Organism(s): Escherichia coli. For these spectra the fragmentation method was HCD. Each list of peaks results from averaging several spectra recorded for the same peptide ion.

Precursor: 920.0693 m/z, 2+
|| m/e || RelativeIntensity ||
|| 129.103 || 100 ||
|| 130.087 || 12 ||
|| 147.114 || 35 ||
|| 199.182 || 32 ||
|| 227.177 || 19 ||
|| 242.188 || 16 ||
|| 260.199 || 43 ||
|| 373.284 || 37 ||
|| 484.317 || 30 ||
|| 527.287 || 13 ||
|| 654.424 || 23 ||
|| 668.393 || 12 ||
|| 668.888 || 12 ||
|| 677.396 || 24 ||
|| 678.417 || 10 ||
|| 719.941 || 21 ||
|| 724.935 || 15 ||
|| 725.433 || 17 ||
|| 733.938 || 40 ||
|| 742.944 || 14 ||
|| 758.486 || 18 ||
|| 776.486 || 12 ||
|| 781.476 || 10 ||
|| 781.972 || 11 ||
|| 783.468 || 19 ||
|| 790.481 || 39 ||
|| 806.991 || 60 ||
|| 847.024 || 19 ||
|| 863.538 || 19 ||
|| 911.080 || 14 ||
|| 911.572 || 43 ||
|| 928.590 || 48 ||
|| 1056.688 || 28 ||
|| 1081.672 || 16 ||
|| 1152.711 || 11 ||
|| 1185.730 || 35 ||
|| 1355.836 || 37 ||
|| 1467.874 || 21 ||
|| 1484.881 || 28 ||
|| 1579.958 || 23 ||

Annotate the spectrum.
mz,ion
147.114,y1+
260.199,y2+
373.284,y3+
758.486,y7+
928.590,y9+
1056.688,y10+
1185.730,y11+
1355.836,y13+
678.417,y13++
1484.881,y14+
742.944,y14++
806.991,y15++
863.538,y16++
227.177,b2+
484.317,b4+
654.424,b6+
783.468,b7+
911.572,b8+
1081.672,b10+
1152.711,b11+
677.396,b13++
733.938,b14++
1579.958,b15+
790.481,b15++
847.024,b16++
129.103,y1-H2O+
130.087,y1-NH3+
242.188,y2-H2O+
668.393,b13-H2O++
668.888,b13-NH3++
724.935,b14-H2O++
781.476,b15-H2O++
781.972,b15-NH3++
199.182,a2+
911.080,precursor-H2O++
725.433,b14-H2O++ iso1

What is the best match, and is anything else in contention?
ILKEGIEKGIANSILIK
ID confidence: 99%

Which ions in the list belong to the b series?
b2, b4, b6, b7, b8, b10, b11, b13, b14, b15 and b16.